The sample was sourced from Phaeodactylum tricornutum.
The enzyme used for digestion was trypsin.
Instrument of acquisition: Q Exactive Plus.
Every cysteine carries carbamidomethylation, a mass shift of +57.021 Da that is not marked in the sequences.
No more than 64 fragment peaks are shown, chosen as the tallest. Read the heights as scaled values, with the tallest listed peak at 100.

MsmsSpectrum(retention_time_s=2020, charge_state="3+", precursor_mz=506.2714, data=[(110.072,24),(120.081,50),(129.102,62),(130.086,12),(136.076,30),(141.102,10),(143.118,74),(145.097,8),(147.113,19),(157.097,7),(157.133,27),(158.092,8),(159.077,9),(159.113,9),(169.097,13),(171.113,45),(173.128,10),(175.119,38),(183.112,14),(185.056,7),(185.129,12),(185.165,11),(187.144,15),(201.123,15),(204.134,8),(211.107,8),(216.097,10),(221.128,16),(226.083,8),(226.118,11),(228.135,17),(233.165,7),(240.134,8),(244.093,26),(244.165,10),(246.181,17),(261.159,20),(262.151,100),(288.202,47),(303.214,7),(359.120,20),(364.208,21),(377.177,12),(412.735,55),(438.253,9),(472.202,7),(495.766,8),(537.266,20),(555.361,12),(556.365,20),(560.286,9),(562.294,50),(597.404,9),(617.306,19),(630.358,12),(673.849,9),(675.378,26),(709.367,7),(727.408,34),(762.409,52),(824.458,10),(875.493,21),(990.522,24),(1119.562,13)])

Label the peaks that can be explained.
262.151 [y2], 143.118 [a2], 762.409 [y7], 562.294 [y5], 171.113 [b2], 175.119 [y1], 675.378 [y6], 990.522 [y9], 875.493 [y8], 359.120 [internal NED], 617.306 [y11^2], 1119.562 [y10], 377.177 [y3], 673.849 [y12^2], 438.253 [y8^2], 560.286 [y10^2], 158.092 [y1-NH3], 495.766 [y9^2], 709.367 [y13^2], 472.202 [internal LNED]

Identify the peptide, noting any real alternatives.
VALNEDLSIGKDSR - very strong, 99%

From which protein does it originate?
MHD domain-containing protein (PTTT1_LOCUS54136, A0A8J9X9E1), residues 146 to 159.

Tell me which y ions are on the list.
y1, y2, y3, y5, y6, y7, y8, y9, y10, y11, y12 and y13.

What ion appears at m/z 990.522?
m/z 990.522 = y9; the last 9 residues (DLSIGKDSR), charge 1+.

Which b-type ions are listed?
b2.